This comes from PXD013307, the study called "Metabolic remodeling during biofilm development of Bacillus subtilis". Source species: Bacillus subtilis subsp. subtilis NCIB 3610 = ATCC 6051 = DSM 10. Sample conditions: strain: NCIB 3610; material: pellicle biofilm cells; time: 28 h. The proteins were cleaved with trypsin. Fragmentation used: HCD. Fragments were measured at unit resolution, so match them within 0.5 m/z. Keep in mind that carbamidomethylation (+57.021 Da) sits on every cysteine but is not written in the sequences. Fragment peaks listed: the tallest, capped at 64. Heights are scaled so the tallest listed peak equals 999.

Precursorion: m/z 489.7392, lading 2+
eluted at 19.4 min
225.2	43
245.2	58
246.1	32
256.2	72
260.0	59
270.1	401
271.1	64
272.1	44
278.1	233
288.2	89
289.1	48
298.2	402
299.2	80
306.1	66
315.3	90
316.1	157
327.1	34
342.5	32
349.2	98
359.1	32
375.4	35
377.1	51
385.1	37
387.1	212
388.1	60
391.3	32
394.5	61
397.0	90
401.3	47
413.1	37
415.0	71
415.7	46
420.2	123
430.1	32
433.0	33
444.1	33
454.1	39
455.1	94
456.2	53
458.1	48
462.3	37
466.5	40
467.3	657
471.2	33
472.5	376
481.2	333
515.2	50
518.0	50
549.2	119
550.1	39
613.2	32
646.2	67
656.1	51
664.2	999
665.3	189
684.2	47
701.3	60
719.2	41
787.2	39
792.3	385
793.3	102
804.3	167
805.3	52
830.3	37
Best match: WKDEAAMK [very strong]
Formula: C43H67N11O13S
Cleavages seen: 6 of 7
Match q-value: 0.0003
Source protein: Putative monooxygenase YcnE (ycnE, P94425)
Position in protein: 56-63
Protein's organism: Bacillus subtilis
Peak annotations: 278.1 = y2 | 298.2 = b2-NH3 | 315.3 = b2 | 349.2 = y3 | 397.0 = y7++ | 413.1 = b3-NH3 | 420.2 = y4 | 430.1 = b3 | 549.2 = y5 | 550.1 = y5 13C | 613.2 = b5-NH3 | 646.2 = y6-H2O | 664.2 = y6 | 665.3 = y6 13C | 684.2 = b6-NH3 | 701.3 = b6 | 792.3 = y7 | 793.3 = y7 13C | 804.3 = a7